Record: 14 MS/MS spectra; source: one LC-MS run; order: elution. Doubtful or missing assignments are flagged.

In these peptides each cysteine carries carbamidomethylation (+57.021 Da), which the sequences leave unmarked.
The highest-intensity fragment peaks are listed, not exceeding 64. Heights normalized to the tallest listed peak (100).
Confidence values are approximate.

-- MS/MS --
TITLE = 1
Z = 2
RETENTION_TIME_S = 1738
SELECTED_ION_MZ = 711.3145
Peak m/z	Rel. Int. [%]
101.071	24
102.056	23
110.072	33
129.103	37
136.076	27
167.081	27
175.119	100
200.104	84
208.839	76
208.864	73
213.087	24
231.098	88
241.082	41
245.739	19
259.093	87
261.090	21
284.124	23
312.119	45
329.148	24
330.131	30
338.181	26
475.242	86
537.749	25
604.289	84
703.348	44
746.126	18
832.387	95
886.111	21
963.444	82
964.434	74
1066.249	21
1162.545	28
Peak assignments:
101.071,Q immonium
102.056,a1
110.072,H immonium
136.076,Y immonium
175.119,y1
200.104,AQ internal
231.098,a2
241.082,b2-H2O
259.093,b2
261.090,ME internal
312.119,b3-H2O
329.148,EAQ internal
330.131,b3
338.181,y2
475.242,y3
604.289,y4
703.348,y5
832.387,y6
963.444,y7
1162.545,y9
Best candidate: EEAQMEVEHYR at M+1 (prob. 99%)

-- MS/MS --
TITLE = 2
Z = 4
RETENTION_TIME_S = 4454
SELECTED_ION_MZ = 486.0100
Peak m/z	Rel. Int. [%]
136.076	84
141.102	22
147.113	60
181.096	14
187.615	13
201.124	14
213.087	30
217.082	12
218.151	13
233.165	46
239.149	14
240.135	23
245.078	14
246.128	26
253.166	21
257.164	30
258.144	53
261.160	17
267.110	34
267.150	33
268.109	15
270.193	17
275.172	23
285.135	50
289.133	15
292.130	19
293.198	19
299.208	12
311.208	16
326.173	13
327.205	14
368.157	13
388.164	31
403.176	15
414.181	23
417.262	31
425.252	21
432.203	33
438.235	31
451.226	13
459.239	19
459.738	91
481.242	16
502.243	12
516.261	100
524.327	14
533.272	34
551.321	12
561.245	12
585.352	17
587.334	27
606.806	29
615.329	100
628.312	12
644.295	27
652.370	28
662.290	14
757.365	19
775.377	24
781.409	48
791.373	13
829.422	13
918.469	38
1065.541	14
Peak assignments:
136.076,Y immonium
147.113,y1
233.165,IF-CO internal
258.144,y2-NH3
261.160,IF internal
267.110,HE internal
275.172,y2
285.135,FH internal
289.133,b2
292.130,YQ internal
327.205,IGGV internal
368.157,HET internal
388.164,CIGG internal
414.181,FHE internal
432.203,FFH internal
438.235,y3
451.226,y7-NH3++
459.239,b4
459.738,y7++
481.242,HETL internal
516.261,b5
533.272,y8++
551.321,y4
561.245,FFHE internal
587.334,a6
606.806,y9++
615.329,b6
652.370,y5
781.409,y6
918.469,y7
1065.541,y8
Best candidate: KCIGGVIFFHETLYQK at M+1 (prob. 99%)

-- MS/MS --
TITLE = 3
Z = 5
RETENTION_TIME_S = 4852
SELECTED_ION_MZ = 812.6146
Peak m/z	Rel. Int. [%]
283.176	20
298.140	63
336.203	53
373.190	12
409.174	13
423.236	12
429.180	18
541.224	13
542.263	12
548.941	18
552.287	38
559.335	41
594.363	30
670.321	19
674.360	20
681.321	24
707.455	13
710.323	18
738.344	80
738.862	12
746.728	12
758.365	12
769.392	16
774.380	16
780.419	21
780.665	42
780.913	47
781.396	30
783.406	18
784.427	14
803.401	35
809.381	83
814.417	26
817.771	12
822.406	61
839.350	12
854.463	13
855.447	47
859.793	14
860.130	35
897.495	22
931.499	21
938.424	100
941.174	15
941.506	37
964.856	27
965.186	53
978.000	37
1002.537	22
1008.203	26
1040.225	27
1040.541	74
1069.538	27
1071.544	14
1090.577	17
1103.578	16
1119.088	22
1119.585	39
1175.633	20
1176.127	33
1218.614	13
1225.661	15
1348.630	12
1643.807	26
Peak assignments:
283.176,GPK internal
298.140,AEP internal
336.203,b3
373.190,MLQ internal
423.236,b4
429.180,PEAM internal
541.224,PAGAED internal
542.263,PEAML internal
552.287,b5
559.335,y5
670.321,PEAMLQ internal
674.360,y6
681.321,b6
738.344,b7
803.401,y7
809.381,b8
822.406,y16++
859.793,y25+++
860.130,y25+++ iso1
897.495,y26+++
931.499,y8
938.424,b9
941.174,y27+++
941.506,y27+++ iso1
964.856,y28+++
965.186,y28+++ iso1
978.000,y19++
1002.537,y9
1040.225,y30+++
1090.577,y21++
1103.578,y10
1119.088,y22++
1119.585,y22++ iso1
1175.633,y23++
1176.127,y23++ iso1
1218.614,y11
1643.807,y16
Best candidate: VHVSEEGAEPEAMLQVLGPKPTLPAGAEDTAKEDAANRK at M+3 (prob. 85%); alternatively VHVSEEGAEPEAMLQ(deam)VLGPKPTLPAGAEDTAKEDAANRK at M+2 (prob. 10%)

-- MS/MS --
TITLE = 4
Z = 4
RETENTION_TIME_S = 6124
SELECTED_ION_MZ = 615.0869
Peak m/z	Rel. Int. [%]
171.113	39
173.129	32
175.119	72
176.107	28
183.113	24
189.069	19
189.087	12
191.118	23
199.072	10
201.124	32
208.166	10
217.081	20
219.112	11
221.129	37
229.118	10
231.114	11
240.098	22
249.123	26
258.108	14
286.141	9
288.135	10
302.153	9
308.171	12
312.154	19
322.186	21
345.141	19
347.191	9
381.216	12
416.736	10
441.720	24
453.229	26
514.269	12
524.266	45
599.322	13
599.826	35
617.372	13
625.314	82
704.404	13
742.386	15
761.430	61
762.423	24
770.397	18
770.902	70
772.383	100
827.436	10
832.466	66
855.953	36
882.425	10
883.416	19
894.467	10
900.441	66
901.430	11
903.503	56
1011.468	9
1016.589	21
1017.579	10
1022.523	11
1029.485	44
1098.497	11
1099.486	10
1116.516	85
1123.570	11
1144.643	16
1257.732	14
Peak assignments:
171.113,b2
175.119,y1
286.141,EVG internal
308.171,GHL internal
381.216,y7++
416.736,y8++
617.372,y5
704.404,y6
761.430,y7
832.466,y8
903.503,y9
1016.589,y10
1144.643,y11
1257.732,y12
Best candidate: VAFTGSTEVGHLIQIAAGSSNLKR at M+1 (prob. 90%)

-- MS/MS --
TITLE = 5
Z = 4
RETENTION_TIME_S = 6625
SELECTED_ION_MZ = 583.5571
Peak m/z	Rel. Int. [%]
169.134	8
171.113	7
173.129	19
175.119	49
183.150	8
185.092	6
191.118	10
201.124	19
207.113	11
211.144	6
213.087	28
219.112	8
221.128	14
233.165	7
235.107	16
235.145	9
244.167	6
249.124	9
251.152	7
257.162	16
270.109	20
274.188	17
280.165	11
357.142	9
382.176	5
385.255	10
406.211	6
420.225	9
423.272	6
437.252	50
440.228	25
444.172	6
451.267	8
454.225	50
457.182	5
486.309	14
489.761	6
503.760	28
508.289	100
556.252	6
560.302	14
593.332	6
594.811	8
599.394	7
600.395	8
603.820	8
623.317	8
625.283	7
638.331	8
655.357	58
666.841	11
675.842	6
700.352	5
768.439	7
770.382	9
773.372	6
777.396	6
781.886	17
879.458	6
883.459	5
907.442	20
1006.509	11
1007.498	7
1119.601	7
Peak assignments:
173.129,a2
175.119,y1
185.092,PD-CO internal
191.118,FA-CO internal
201.124,b2
207.113,AY-CO internal
213.087,PD internal
219.112,FA internal
235.107,AY internal
251.152,LH internal
257.162,y2-NH3
270.109,GPD internal
274.188,y2
357.142,SGPD internal
382.176,FAY internal
420.225,y3-NH3
423.272,a4
437.252,y3
451.267,b4
454.225,b8++
457.182,HGDF internal
503.760,b9++
508.289,b5
560.302,b10++
594.811,b11-H2O++
603.820,b11++
623.317,b6
638.331,y5-NH3
655.357,y5
666.841,b13-H2O++
675.842,b13++
768.439,y6
770.382,b7
781.886,b15++
907.442,b8
1006.509,b9
1119.601,b10
Best candidate: SLLHGDFHVLSSGPDLFAYVR at M+1 (prob. 99%)

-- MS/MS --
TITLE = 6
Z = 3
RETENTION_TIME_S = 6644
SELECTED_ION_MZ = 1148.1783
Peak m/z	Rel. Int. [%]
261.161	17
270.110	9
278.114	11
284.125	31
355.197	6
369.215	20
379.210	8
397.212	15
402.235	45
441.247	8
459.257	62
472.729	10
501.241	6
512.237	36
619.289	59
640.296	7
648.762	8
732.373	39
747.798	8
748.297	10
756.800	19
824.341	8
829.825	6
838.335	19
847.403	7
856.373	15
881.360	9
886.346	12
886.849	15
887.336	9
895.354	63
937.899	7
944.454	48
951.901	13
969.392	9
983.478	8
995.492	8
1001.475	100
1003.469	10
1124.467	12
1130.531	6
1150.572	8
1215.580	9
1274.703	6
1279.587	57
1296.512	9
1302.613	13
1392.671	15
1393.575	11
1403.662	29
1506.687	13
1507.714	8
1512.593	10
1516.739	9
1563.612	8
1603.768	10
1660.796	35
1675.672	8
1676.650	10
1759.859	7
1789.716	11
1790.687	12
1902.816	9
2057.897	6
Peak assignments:
261.161,b2
270.110,GPD internal
278.114,YN internal
284.125,PEG internal
397.212,PEGL internal
402.235,y4
441.247,y5-H2O
459.257,y5
472.729,y9++
501.241,y10++
512.237,PEGLD internal
619.289,y6
640.296,y12++
732.373,y7
847.403,y8
944.454,y9
983.478,b9-H2O
1130.531,y11-H2O
1279.587,y12
1392.671,y13
2057.897,y19
Best candidate: LFPEGLDQTDMHGDSEYNIMFGPDICGPGTK at M+1 (prob. 45%); alternatively LFPEGLDQTDMHGDSEYN(deam)IMFGPDICGPGTK (prob. 30%); alternatively LFPEGLDQ(deam)TDMHGDSEYNIMFGPDICGPGTK (prob. 15%)

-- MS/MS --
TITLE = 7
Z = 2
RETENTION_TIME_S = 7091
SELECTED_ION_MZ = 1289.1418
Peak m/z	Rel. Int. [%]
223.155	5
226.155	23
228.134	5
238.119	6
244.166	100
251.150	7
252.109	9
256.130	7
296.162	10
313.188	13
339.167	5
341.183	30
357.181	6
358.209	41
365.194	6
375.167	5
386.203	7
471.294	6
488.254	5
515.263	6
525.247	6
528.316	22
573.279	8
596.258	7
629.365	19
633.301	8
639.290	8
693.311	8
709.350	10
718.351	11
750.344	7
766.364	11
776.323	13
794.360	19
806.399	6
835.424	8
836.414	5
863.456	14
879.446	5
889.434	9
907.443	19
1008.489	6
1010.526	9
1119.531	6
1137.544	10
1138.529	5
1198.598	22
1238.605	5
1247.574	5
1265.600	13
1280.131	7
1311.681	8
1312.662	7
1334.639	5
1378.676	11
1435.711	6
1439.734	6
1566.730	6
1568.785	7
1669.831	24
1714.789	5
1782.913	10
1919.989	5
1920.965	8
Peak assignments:
223.155,HI-CO internal
226.155,y2-H2O
228.134,a3
238.119,b3-H2O
244.166,y2
251.150,HI internal
252.109,NH internal
256.130,b3
339.167,b4-H2O
341.183,y3-NH3
357.181,b4
358.209,y3
365.194,NHI internal
386.203,TGLN internal
471.294,y4
525.247,b5-H2O
528.316,y5
629.365,y6
633.301,b11++
639.290,b6-H2O
693.311,PGTWNH internal
709.350,b13-H2O++
718.351,b13++
766.364,a7
794.360,b7
835.424,y15++
863.456,y8
879.446,a8
889.434,b8-H2O
907.443,b8
1008.489,b9
1010.526,y9
1119.531,b10-H2O
1137.544,b10
1198.598,y11
1247.574,b11-H2O
1265.600,b11
1280.131,parent-NH3++
1311.681,y12
1378.676,b12
1435.711,b13
1439.734,y13
1566.730,b14
1568.785,y14
1669.831,y15
1782.913,y16
1919.989,y17
Best candidate: TPGTWNHITEQIGMFSFTGLNPK at M+1 (prob. 99%)

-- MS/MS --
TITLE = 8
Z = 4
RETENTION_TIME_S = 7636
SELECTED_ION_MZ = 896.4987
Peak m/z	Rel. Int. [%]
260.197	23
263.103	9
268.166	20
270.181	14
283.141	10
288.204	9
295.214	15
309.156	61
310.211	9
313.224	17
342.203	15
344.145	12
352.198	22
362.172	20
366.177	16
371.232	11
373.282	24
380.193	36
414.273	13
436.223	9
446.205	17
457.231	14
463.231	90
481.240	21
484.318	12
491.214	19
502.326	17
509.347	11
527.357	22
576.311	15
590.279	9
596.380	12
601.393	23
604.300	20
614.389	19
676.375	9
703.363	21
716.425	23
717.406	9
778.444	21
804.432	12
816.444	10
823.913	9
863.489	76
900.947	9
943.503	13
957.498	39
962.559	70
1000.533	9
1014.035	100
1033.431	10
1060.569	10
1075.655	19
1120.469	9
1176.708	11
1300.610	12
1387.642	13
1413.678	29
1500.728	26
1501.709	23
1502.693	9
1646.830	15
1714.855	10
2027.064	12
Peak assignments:
260.197,y2
263.103,FD internal
268.166,PGI internal
283.141,PNA internal
295.214,b3-H2O
309.156,PPN internal
313.224,b3
342.203,VEL internal
344.145,DVE internal
362.172,VFD internal
373.282,y3
380.193,PPNA internal
414.273,b4
457.231,DVEL internal
481.240,PPNAT internal
484.318,y4-H2O
491.214,FDVE internal
502.326,y4
509.347,b5-H2O
527.357,b5
596.380,b6-H2O
601.393,y5
614.389,b6
716.425,y6
778.444,y14++
823.913,b16++
863.489,y7
900.947,b18++
957.498,b19++
962.559,y8
1014.035,b20++
1060.569,b10
1646.830,b16
2027.064,b20
Best candidate: AKLTISPDYAYGATGHPGIIPPNATLVFDVELLK at M+1 (prob. 98%)

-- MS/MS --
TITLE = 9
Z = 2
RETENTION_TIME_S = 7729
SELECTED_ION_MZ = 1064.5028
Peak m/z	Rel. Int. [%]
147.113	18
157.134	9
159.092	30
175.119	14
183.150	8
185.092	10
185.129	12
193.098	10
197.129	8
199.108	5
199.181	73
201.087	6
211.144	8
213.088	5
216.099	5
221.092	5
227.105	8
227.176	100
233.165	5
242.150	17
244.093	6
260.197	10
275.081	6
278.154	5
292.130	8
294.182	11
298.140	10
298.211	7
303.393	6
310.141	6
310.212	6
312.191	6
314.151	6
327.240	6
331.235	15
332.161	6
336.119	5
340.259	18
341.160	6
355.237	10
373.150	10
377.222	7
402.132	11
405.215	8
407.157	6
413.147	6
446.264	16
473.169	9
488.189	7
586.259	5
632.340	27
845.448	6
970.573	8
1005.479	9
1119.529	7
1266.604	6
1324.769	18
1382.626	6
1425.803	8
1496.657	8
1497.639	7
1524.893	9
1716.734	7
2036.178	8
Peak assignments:
147.113,y1
157.134,LA-CO internal
159.092,W immonium
185.129,LA internal
193.098,GY-CO internal
199.181,a2
221.092,GY internal
227.176,b2
242.150,LAG internal
260.197,y2
275.081,NC internal
292.130,AGY internal
298.211,LLA internal
331.235,y3
336.119,GYD internal
340.259,b3
355.237,LLAG internal
373.150,WDA internal
405.215,LAGY internal
407.157,AGYD internal
446.264,y4
488.189,NCNV internal
632.340,y5
845.448,y7
1005.479,y8
1119.529,y9
1266.604,y10
1496.657,y12
1716.734,y14
Best candidate: LLLAGYDDFNCNVWDALK at M+1 (prob. 80%)

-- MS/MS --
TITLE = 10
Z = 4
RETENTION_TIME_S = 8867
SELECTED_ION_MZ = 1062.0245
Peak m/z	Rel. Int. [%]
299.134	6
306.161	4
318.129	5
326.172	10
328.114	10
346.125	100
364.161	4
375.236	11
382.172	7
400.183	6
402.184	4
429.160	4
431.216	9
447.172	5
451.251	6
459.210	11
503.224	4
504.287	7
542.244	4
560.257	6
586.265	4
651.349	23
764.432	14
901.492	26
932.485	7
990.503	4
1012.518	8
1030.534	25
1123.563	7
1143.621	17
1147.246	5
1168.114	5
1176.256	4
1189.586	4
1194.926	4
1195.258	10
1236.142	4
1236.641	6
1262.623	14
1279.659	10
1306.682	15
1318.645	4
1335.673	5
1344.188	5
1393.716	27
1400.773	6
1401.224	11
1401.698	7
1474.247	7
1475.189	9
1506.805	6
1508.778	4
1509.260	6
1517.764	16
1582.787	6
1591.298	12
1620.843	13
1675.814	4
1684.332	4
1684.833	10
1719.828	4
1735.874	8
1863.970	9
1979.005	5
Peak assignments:
318.129,a3
326.172,y5++
328.114,b3-H2O
346.125,b3
375.236,y3
431.216,a4
451.251,y7++
459.210,b4
504.287,y4
542.244,b5-H2O
560.257,b5
651.349,y5
764.432,y6
901.492,y7
932.485,y15++
1012.518,y8-H2O
1030.534,y8
1143.621,y9
1194.926,y30+++
1195.258,y30+++ iso1
1236.142,y20++
1236.641,y20++ iso1
1279.659,y21++
1306.682,y10
1335.673,y22-NH3++
1344.188,y22++
1393.716,y11
1474.247,y24++
1506.805,y12
1508.778,y25-H2O++
1509.260,y25-NH3++
1517.764,y25++
1582.787,y26-NH3++
1591.298,y26++
1620.843,y13
1675.814,y27-NH3++
1684.332,y27++
1684.833,y27++ iso1
1735.874,y14
1863.970,y15
1979.005,y16
Best candidate: SEEITTGSAWFSFLESHNKLDKDNLSYIEHIFEISR at M+2 (prob. 99%)

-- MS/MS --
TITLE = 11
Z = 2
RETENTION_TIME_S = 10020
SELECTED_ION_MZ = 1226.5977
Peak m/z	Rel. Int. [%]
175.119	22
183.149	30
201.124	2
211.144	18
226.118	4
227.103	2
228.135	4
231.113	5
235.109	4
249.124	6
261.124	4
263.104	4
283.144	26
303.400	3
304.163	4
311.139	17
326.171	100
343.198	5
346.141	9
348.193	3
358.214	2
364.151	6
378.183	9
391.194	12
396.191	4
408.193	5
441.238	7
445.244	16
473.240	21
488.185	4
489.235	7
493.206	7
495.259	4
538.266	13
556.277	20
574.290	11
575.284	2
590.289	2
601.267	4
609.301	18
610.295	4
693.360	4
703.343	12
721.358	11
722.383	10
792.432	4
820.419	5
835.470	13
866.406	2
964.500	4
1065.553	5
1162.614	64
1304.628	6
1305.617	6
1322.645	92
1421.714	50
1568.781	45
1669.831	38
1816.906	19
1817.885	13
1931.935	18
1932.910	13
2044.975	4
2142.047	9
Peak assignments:
175.119,y1
183.149,PL-CO internal
211.144,PL internal
231.113,FT-H2O internal
235.109,FS internal
249.124,FT internal
261.124,YP internal
263.104,DF internal
283.144,a2
304.163,y2
311.139,b2
326.171,PLD internal
346.141,DFT-H2O internal
348.193,TFV internal
364.151,DFT internal
378.183,FTF-H2O internal
391.194,y3
396.191,FTF internal
408.193,b3
441.238,PTEI internal
473.240,PLDF internal
488.185,CPTE internal
489.235,YPLD internal
495.259,FTFV internal
538.266,y4
574.290,PLDFT internal
609.301,y5
721.358,PLDFTF internal
722.383,y6
835.470,y7
866.406,b7-H2O
964.500,y8
1065.553,y9
1162.614,y10
1304.628,y11-H2O
1305.617,y11-NH3
1322.645,y11
1421.714,y12
1568.781,y13
1669.831,y14
1816.906,y15
1931.935,y16
2142.047,y18
Best candidate: FYPLDFTFVCPTEIIAFSER (prob. 99%)

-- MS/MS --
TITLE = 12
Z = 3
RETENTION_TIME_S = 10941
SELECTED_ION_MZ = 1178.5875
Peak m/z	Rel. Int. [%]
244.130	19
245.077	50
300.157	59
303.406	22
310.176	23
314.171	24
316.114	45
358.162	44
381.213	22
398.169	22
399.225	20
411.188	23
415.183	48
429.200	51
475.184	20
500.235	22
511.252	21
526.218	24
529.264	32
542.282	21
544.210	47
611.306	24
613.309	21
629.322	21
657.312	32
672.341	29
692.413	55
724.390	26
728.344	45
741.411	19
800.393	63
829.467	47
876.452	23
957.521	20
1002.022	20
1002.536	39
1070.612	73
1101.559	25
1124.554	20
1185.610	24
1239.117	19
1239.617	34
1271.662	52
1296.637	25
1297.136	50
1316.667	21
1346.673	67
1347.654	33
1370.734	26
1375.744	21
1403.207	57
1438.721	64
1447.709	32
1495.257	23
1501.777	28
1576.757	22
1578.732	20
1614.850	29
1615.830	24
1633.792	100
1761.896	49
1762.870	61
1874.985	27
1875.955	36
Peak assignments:
300.157,b3
314.171,ELA internal
316.114,ADE internal
358.162,DEL internal
399.225,ALVD internal
415.183,b4
429.200,LADE internal
475.184,DVME internal
526.218,b5-H2O
657.312,b6
692.413,y6
728.344,b7
829.467,y7
957.521,y8
1002.022,y17++
1070.612,y9
1239.117,y21++
1239.617,y21++ iso1
1296.637,y22++
1297.136,y22++ iso1
1316.667,y11
1447.709,y12
1576.757,y13
1633.792,y14
1761.896,y15
1874.985,y16
Best candidate: DLADELALVDVMEDKLKGEMMDLQHGSLFLR at M+2 (prob. 95%)

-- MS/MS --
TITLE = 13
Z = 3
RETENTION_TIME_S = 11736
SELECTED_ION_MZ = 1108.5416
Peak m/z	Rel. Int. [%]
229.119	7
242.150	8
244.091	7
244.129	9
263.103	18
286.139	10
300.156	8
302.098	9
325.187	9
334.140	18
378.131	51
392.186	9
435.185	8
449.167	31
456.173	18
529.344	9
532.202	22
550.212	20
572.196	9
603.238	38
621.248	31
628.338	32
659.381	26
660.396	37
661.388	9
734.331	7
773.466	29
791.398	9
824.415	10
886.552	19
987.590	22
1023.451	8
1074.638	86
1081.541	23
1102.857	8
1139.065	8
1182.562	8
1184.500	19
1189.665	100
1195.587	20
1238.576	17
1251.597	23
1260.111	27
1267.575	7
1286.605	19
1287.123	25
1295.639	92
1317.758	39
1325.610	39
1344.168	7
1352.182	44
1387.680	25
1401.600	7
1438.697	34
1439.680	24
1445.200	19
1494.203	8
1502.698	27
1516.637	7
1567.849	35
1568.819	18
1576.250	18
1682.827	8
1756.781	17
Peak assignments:
229.119,LD internal
242.150,QL internal
244.129,KD internal
263.103,FD internal
300.156,DAI internal
302.098,DDA internal
334.140,AFD internal
378.131,FDD internal
435.185,b4
449.167,AFDD internal
529.344,y4
532.202,b5-H2O
550.212,b5
603.238,b6-H2O
621.248,b6
659.381,y11++
660.396,y5
734.331,b7
773.466,y6
886.552,y7
987.590,y8
1074.638,y9
1081.541,y18++
1102.857,parent-NH3+++
1139.065,y19++
1189.665,y10
1195.587,y20++
1251.597,y21-NH3++
1260.111,y21++
1267.575,b23-NH3++
1287.123,y22-NH3++
1295.639,y22++
1317.758,y11
1352.182,y23++
1387.680,y24++
1445.200,y25++
1494.203,y26-NH3++
1502.698,y26++
1567.849,y13
1576.250,y27++
1756.781,b16
Best candidate: TAFDDAIAELDTLNEDSYKDSTLIMQLLR with a sodium ion in place of a proton (+21.982 Da); the site is not settled (prob. 90%)

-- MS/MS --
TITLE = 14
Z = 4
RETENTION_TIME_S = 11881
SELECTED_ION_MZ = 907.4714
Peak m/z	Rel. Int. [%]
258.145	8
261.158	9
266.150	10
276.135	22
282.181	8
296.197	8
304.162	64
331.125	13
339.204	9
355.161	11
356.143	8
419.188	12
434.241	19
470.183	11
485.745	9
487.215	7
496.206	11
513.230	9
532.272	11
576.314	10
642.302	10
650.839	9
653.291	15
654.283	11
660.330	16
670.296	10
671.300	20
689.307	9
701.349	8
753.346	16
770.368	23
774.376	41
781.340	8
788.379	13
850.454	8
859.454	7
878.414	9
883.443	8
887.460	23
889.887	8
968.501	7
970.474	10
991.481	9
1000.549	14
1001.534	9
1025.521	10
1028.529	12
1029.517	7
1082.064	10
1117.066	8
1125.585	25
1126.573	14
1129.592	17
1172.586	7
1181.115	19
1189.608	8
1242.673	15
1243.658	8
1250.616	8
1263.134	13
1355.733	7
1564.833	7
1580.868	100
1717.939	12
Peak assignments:
258.145,SAV internal
261.158,LF internal
276.135,FQ internal
304.162,y2
331.125,TND internal
339.204,PQL internal
419.188,y3
470.183,NSMH internal
513.230,b5-H2O
532.272,y4
660.330,y5
671.300,b7-H2O
689.307,b7
770.368,b8-H2O
774.376,y6
788.379,b8
850.454,y14-H2O++
859.454,y14++
883.443,b9-H2O
887.460,y7
968.501,y16++
970.474,b10-H2O
1000.549,y8
1025.521,y17++
1082.064,y18++
1117.066,y19-NH3++
1125.585,y19++
1129.592,y9
1181.115,y20-NH3++
1189.608,y20++
1242.673,y10
1263.134,y21++
1355.733,y11
1580.868,y13
1717.939,y14
Best candidate: SITNDSAVLSLFQSINSMHPQLLELLNQLDER at M+1 (prob. 99%)

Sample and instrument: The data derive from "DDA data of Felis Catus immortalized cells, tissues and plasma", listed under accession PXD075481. In terms of species, the sample is from Felis catus. Resource study building a PeptideAtlas of the domestic cat proteome from immortalized feline cell lines, several tissues and serum using DDA proteomics. Tissues come from a single healthy cat, acquired as technical replicate runs; the aim is identification coverage, not comparison between groups. Recorded for this sample: material: brain tissue; health: healthy. The digesting enzyme was trypsin. MS/MS on Q Exactive HF, fragmentation by HCD.